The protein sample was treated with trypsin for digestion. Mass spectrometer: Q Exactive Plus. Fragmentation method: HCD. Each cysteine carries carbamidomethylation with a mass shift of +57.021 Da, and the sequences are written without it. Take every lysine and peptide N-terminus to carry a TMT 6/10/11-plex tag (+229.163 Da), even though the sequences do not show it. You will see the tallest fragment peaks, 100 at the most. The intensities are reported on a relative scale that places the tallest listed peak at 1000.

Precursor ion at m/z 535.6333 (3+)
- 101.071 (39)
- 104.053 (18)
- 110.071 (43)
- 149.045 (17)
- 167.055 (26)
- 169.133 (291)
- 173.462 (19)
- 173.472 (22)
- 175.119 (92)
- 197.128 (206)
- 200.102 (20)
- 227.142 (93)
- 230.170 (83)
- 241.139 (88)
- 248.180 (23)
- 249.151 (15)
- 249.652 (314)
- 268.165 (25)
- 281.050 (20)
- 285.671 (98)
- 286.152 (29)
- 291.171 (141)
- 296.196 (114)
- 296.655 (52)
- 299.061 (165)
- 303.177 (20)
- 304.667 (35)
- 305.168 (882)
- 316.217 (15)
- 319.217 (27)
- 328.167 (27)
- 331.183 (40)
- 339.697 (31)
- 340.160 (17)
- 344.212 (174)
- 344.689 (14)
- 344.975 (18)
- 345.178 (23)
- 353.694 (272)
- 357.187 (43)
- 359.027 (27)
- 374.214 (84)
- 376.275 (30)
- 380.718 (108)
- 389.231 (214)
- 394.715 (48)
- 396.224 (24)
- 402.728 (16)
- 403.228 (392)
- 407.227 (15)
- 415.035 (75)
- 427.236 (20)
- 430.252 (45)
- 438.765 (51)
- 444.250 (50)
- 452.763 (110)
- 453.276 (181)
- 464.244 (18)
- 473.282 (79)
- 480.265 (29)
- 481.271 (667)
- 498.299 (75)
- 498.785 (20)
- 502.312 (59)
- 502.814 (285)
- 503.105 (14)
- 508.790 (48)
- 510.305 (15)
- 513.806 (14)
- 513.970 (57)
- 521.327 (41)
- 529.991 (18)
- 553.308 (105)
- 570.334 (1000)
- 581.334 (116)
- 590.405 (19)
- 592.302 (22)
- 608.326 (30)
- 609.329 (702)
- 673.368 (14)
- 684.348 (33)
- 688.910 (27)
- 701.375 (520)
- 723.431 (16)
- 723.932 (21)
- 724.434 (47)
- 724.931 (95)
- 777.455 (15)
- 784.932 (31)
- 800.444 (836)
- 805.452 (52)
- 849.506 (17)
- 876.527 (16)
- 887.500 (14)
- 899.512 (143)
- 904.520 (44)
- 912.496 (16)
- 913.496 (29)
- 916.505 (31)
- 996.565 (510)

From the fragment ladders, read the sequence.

Since the precursor at m/z 535.6333 has charge 3+, its neutral mass is 1603.878 Da.

y ions, from the C-terminus, starting at water plus a proton (19.018):
y1 175.119: +156.101 = R
y2 303.177: +128.058 = Q
y3 374.214: +71.037 = A
y4 473.282: +99.068 = V
y5 570.334: +97.052 = P
y6 701.375: +131.041 = M
y7 800.444: +99.069 = V
y8 899.512: +99.068 = V
y9 996.565: +97.053 = P
Last y ion to MH+: 608.32 = an open gap

The b ions, taken from the N-terminus, build up from a proton (1.007):
b1 344.212: +343.205 = N with the terminal +229.16
b2 481.271: +137.059 = H
b3 609.329: +128.058 = Q
b5 805.452: +196.123 = a gap that fits P + V (order open)
b6 904.520: +99.068 = V

Sequence matched: NHQPVVMPVAQR (theoretical mass 1603.882 Da).

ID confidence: 99%
Annotation: 175.12: y1; 303.18: y2; 374.21: y3; 473.28: y4; 570.33: y5; 285.67: y5(2+); 701.38: y6; 800.44: y7; 899.51: y8; 996.57: y9; 498.79: y9(2+); 344.21: b1; 481.27: b2; 241.14: b2(2+); 609.33: b3; 305.17: b3(2+); 353.69: b4(2+); 805.45: b5; 403.23: b5(2+); 904.52: b6; 452.76: b6(2+); 286.15: y2-NH3; 357.19: y3-NH3; 553.31: y5-NH3; 684.35: y6-NH3; 464.24: b2-NH3; 592.30: b3-NH3; 296.66: b3-NH3(2+); 344.69: b4-H2O(2+); 345.18: b4-NH3(2+); 394.72: b5-NH3(2+); 887.50: b6-NH3; 444.25: b6-NH3(2+); 316.22: a1; 453.28: a2; 581.33: a3; 777.46: a5; 876.53: a6; 169.13: internal PV-CO; 197.13: internal PV; 200.10: internal AQ; 268.17: internal PVA; 296.20: internal PVV; 328.17: internal VMP; 396.22: internal PVAQ; 427.24: internal PVVM; 101.07: imm. Q; 104.05: imm. M; 110.07: imm. H; 230.17: intact tag